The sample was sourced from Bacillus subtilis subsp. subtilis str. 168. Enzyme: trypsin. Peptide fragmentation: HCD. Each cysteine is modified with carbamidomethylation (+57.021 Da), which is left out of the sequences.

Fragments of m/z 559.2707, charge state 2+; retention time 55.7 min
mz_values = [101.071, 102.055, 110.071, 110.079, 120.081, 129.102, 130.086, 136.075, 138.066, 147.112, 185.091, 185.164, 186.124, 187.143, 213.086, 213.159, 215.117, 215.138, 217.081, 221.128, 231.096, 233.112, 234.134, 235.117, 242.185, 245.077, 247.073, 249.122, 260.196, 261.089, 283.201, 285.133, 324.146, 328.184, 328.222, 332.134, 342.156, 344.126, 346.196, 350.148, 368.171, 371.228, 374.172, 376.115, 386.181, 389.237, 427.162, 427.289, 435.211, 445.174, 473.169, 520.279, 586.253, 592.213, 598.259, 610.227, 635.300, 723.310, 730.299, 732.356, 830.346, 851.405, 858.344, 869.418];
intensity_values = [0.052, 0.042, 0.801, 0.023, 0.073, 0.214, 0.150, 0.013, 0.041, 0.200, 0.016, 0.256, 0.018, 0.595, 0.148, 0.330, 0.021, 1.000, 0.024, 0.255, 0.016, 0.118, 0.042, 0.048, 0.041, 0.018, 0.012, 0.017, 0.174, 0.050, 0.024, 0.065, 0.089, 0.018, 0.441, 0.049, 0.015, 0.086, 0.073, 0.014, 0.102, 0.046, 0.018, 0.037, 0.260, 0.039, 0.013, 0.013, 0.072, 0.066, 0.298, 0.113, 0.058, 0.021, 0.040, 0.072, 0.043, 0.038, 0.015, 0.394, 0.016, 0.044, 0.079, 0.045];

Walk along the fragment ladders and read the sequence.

Precursor (2+) at m/z 559.2707: neutral mass 1116.527 Da.

Start at 19.018 (water plus a proton) and follow the y series from the C-terminus:
y1 147.112: +128.094 = K
y2 260.196: +113.084 = L/I
y3 389.237: +129.041 = E
y4 520.279: +131.042 = M
y5 635.300: +115.021 = D
y6 732.356: +97.056 = P
y7 869.418: +137.062 = H
Delta mass, final y ion to intact peptide (MH+): 248.12 = maybe F + T; order not shown

b ions: N-terminus first, starting mass one proton (1.007):
b2 249.122: +248.115 = maybe F + T; order not shown
b3 386.181: +137.059 = H
b5 598.259: +212.078 = maybe D + P; order not shown
b7 858.344: +260.085 = maybe E + M; order not shown
Last b ion to whole peptide (MH+, less water): 241.18 = maybe K + L/I; order not shown

Reading, N- to C-terminus: <248.115>HPDMELK (unresolved stretches are given as masses). Leu and Ile weigh the same, so both are written L.

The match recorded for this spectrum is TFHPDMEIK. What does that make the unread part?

The gap of 248.115 is TF, calculated 248.116.
Total: 1116.527 Da calculated, 1116.527 Da from the precursor.

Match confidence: 99%
Fragment annotation: [(110.071, "imm. H"), (732.356, "y6"), (473.169, "internal PDME"), (386.181, "b3"), (221.128, "a2"), (129.102, "y1-H2O"), (147.112, "y1"), (260.196, "y2"), (130.086, "y1-NH3"), (213.086, "internal PD"), (233.112, "b4-H2O^2+"), (520.279, "y4"), (368.171, "b3-H2O"), (344.126, "internal PDM"), (858.344, "b7"), (120.081, "imm. F"), (435.211, "y7^2+"), (285.133, "internal FH"), (586.253, "internal PDMEI"), (261.089, "internal ME"), (235.117, "internal HP"), (371.228, "y3-H2O"), (869.418, "y7"), (851.405, "y7-H2O"), (635.300, "y5"), (102.055, "imm. E"), (242.185, "y2-H2O"), (598.259, "b5"), (389.237, "y3"), (376.115, "internal DME"), (374.172, "internal MEI"), (249.122, "b2"), (830.346, "a7"), (185.091, "internal PD-CO"), (247.073, "internal DM")]